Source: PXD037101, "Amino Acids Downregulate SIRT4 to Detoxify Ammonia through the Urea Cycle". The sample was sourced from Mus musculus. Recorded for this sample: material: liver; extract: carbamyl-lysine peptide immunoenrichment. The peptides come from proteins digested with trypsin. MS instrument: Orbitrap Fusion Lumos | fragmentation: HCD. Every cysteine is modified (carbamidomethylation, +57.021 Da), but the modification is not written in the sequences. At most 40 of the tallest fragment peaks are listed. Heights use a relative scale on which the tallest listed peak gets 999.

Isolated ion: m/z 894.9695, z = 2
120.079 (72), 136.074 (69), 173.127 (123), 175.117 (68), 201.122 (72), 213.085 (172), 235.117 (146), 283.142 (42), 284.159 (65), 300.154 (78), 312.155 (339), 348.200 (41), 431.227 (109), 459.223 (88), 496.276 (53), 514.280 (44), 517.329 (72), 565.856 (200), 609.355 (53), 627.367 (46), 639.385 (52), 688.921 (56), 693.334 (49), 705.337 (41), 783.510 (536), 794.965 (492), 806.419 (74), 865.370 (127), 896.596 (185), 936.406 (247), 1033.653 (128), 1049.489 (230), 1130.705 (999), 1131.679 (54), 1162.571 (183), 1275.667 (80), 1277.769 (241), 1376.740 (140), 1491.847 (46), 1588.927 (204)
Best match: ALDITLLLACCSPSVR
Estimated probability: 99%
Precursor error: -1.6 ppm
Matched peaks: 175.12 y1; 284.16 internal-PSV; 300.15 b3; 496.28 b5-H2O; 514.28 b5; 609.36 b6-H2O; 627.37 b6; 705.34 y6; 865.37 y7; 936.41 y8; 1049.49 y9; 1162.57 y10; 1275.67 y11